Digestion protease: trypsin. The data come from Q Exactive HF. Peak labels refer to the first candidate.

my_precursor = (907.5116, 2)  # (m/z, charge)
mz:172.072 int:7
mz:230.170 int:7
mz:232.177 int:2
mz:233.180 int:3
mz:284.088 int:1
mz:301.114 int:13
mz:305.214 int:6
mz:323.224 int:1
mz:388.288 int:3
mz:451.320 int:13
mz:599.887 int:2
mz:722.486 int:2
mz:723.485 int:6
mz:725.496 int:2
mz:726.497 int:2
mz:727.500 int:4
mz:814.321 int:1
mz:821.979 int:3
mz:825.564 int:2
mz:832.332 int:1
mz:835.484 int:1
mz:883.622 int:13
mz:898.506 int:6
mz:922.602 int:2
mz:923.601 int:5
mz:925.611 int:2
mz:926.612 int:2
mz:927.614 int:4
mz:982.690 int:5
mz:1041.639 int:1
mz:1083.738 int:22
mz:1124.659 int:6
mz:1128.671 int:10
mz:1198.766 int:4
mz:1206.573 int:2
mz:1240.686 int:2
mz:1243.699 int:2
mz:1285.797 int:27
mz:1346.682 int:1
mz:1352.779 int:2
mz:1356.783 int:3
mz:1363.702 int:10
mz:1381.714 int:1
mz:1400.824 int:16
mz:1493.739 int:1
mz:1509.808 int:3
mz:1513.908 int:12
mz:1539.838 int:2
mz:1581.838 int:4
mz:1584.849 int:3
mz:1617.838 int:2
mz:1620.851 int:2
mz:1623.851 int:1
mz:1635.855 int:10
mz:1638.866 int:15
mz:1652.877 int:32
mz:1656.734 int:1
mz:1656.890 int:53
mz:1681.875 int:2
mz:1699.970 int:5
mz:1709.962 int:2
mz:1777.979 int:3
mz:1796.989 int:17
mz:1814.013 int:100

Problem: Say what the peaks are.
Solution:
- 172.072: b2
- 284.088: b3-NH3
- 301.114: b3
- 305.214: whole tag
- 451.320: y1
- 599.887: y5++
- 814.321: b8-H2O
- 821.979: y9++
- 832.332: b8
- 883.622: y2
- 898.506: prec-H2O++
- 982.690: y3
- 1083.738: y4
- 1198.766: y5
- 1285.797: y6
- 1346.682: b10-NH3
- 1363.702: b10
- 1400.824: y7
- 1513.908: y8
- 1699.970: y10
- 1814.013: prec

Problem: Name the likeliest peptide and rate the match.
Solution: {"NGEIDSDTVK(+304.21)K(+304.21)": "near certain, 99%"}

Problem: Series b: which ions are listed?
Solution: b2, b3, b8 and b10.

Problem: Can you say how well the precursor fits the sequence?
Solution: The deviation from the calculated m/z of 907.5112 is +0.4 ppm.

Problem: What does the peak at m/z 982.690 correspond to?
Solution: m/z 982.690 is assigned as y3, that is, the last 3 residues (VKK), charge 1+.

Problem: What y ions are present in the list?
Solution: y1, y2, y3, y4, y5, y6, y7, y8, y9 and y10.